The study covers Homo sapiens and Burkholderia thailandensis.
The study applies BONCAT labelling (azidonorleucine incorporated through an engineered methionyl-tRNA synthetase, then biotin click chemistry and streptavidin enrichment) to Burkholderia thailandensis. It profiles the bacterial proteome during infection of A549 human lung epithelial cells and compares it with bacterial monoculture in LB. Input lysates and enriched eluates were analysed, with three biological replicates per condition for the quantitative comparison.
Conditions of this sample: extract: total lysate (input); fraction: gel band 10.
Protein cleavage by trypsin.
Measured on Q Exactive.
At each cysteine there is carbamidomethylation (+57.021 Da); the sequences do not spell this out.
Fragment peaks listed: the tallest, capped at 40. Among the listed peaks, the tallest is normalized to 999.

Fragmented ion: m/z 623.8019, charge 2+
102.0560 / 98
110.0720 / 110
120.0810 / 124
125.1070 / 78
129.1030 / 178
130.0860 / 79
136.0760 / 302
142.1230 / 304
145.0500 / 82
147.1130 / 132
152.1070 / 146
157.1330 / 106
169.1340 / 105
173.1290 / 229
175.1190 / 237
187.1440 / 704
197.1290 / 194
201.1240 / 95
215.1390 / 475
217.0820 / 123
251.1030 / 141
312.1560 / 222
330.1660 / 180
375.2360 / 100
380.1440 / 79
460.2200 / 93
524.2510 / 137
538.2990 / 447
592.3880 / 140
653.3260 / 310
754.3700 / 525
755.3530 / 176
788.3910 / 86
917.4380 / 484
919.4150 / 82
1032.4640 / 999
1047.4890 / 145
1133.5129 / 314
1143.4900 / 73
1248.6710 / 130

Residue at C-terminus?
Arginine, i.e. R.

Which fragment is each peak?
136.0760,Y immonium
173.1290,SL-CO internal
175.1190,y1
187.1440,a2
197.1290,b2-H2O
201.1240,SL internal
215.1390,b2
217.0820,TD internal
251.1030,YS internal
312.1560,b3-H2O
330.1660,b3
375.2360,y3
380.1440,TDY internal
538.2990,y4
653.3260,y5
754.3700,y6
917.4380,y7
1032.4640,y8
1133.5129,y9

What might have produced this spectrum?
LTDYTDYSLR
Reliability: 99%
Alternative assignments: nothing close

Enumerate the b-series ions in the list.
b2 and b3.

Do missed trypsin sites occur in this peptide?
There are none.